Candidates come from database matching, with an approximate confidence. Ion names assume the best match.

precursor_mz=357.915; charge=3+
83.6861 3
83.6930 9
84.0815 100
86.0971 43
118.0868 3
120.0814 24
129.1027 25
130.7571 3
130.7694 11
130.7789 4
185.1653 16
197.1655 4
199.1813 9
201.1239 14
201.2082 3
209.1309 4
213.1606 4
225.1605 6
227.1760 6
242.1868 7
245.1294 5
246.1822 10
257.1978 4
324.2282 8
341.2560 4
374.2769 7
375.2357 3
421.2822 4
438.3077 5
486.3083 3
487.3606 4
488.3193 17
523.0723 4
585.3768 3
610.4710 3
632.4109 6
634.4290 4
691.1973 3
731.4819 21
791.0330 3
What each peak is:
* 118.09 = y1
* 246.18 = y2
* 374.28 = y3
* 487.36 = y4
* 634.43 = y5
* 731.48 = y6
* 242.19 = b2
* 341.26 = b3
* 438.31 = b4
* 585.38 = b5
* 225.16 = b2-17
* 324.23 = b3-17
* 421.28 = b4-17
* 486.31 = int(PFLK)
* 84.08 = Imm-K-17
* 86.10 = Imm-L/I
* 120.08 = Imm-F
Likeliest peptide: KLVPFLKKV - 99%
Molecular formula: C54H94N12O10 | Theoretical neutral mass: 1070.7216 Da | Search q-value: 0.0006 | Residues whose order the peaks leave open: K1-L2

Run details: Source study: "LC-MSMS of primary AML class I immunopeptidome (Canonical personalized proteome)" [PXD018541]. Sample origin: Homo sapiens. The sample: material: leukemic blasts; clinical group: acute myeloid leukemia; extract: MHC class I peptides. These peptides were analyzed without prior protease digestion. The data come from Q Exactive HF.